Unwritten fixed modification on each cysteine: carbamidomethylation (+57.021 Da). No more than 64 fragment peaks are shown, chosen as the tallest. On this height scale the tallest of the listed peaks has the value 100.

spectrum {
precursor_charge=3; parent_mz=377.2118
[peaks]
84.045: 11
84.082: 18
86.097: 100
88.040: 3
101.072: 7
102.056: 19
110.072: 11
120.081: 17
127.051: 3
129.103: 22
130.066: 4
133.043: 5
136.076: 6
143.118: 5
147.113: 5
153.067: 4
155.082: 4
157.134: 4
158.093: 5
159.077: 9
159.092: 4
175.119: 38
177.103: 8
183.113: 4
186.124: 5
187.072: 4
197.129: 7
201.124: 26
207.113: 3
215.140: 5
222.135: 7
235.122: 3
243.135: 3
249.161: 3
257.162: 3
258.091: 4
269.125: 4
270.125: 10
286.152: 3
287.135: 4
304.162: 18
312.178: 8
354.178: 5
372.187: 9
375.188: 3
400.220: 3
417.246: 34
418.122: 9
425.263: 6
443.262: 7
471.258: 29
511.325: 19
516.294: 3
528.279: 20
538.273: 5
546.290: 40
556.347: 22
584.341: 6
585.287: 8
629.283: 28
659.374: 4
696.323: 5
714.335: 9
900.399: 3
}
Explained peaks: immonium E-H2O = 84.045; immonium K-NH3 = 84.082; immonium L/I = 86.097; immonium D = 88.040; a2 = 101.072; immonium E = 102.056; y1-NH3 = 158.093; y1 = 175.119; int GK = 186.124; int LE-CO = 215.140; int LE = 243.135; b3 = 257.162; y2-H2O = 286.152; y2-NH3 = 287.135; y2 = 304.162; b4-H2O = 354.178; b4 = 372.187; y3-NH3 = 400.220; y3 = 417.246; a5 = 443.262; b5 = 471.258; y4-H2O = 528.279; y4 = 546.290; a6 = 556.347; b6 = 584.341; y5 = 659.374
Interpretation: AGKDVLEIER, secure, 99%
Modifications: none
Molecular formula: C48H84N14O17
Precursor mass error: -0.3 ppm
Intensity explained: 59%
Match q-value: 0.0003
Neutral mass: 1128.614 Da

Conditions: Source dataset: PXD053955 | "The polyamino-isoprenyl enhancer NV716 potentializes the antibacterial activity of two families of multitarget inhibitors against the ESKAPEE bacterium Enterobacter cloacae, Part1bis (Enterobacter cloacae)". The material is from Enterobacter cloacae. Recorded for this sample: strain: ATCC 23355; material: cell lysate; extract: streptavidin enrichment of click-labelled proteins. Digestion protease: trypsin. Instrument for these spectra: Q Exactive Plus. Fragments with a clear isotope pattern were recalculated as singly charged ions.